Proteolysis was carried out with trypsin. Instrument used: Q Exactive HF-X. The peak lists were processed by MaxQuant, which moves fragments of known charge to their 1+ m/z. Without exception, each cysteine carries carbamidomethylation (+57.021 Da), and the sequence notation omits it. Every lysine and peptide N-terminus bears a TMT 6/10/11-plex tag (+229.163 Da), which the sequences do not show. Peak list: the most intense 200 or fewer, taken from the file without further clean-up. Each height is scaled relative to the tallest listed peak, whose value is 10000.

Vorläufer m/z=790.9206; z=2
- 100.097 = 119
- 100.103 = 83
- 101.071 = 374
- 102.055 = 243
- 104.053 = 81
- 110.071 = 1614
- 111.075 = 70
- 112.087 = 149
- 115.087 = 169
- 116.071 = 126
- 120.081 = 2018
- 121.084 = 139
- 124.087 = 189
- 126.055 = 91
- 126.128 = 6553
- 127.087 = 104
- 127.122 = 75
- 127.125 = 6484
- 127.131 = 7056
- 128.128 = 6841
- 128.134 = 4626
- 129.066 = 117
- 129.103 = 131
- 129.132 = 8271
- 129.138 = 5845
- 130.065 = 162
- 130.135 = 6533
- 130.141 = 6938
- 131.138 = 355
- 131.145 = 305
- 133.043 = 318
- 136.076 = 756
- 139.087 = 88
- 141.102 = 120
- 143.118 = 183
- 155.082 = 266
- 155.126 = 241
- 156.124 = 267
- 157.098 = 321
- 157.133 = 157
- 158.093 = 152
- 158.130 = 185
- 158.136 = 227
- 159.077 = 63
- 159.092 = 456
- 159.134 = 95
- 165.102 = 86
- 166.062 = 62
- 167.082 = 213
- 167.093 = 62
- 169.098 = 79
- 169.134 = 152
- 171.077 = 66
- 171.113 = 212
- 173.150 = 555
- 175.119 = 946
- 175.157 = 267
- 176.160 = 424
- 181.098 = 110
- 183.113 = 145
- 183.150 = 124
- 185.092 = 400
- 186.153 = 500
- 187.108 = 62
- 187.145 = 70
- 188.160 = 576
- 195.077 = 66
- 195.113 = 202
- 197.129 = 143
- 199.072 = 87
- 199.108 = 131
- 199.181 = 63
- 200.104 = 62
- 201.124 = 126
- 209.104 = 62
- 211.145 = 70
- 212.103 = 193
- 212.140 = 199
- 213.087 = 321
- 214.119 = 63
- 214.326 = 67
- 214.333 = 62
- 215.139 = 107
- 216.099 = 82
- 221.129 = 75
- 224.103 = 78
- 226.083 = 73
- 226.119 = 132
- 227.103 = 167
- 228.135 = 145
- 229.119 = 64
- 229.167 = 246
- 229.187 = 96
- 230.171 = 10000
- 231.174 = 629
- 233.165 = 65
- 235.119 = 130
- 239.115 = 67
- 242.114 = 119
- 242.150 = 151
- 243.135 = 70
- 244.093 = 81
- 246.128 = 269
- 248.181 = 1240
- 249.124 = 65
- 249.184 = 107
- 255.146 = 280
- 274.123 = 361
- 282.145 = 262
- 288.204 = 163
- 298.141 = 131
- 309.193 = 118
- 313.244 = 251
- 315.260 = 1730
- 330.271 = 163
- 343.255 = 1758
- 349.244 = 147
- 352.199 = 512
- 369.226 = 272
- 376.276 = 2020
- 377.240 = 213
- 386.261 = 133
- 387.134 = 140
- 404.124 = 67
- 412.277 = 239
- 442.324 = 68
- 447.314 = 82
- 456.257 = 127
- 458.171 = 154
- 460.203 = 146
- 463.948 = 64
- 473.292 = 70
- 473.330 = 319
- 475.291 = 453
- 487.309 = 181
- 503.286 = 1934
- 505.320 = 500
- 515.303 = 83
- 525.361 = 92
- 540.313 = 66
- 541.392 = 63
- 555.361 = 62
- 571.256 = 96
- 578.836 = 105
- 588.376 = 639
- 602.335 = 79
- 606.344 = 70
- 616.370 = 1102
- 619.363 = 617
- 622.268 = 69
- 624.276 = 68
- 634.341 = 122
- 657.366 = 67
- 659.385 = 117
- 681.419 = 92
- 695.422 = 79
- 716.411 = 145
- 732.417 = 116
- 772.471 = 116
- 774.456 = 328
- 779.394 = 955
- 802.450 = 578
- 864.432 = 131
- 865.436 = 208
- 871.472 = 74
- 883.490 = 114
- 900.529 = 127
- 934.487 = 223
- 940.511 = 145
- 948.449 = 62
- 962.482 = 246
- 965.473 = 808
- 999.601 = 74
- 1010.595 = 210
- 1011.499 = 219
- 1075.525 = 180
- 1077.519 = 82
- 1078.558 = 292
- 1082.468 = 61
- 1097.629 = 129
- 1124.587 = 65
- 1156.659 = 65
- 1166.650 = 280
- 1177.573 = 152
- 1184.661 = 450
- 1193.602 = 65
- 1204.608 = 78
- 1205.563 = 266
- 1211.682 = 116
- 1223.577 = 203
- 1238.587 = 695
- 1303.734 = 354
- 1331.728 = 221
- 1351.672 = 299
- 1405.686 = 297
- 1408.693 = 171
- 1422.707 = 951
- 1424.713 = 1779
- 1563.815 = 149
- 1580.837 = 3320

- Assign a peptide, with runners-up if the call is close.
  ICLWCNEK
Reliability: 0.99

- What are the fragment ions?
  * 376.276 = y1
* 505.320 = y2
* 619.363 = y3
* 779.394 = y4
* 965.473 = y5
* 1078.558 = y6
* 1238.587 = y7
* 343.255 = b1
* 503.286 = b2
* 616.370 = b3
* 802.450 = b4
* 962.482 = b5
* 1205.563 = b7
* 487.309 = y2-18
* 602.335 = y3-17
* 948.449 = y5-17
* 315.260 = a1
* 475.291 = a2
* 588.376 = a3
* 774.456 = a4
* 934.487 = a5
* 1177.573 = a7
* 1580.837 = parent
* 404.124 = internal CNE
* 460.203 = internal CLW
* 102.055 = Imm-E
* 133.043 = Imm-C(cam)
* 159.092 = Imm-W
* 230.171 = cleaved tag
* 126.128 = reporter ion
* 127.122 = reporter ion
* 127.125 = reporter ion
* 127.131 = reporter ion
* 128.128 = reporter ion
* 128.134 = reporter ion
* 129.132 = reporter ion
* 129.138 = reporter ion
* 130.135 = reporter ion
* 130.141 = reporter ion
* 131.138 = reporter ion
* 131.145 = reporter ion
* 231.174 = cleaved tag isotope

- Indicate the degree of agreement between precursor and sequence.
  m/z calculated: 790.9201. Resulting error: +0.6 ppm.

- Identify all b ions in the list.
  b1, b2, b3, b4, b5 and b7.

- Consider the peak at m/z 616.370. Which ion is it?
  m/z: 616.370 | Ion: b3 | Description: the first 3 residues (ICL), charge 1+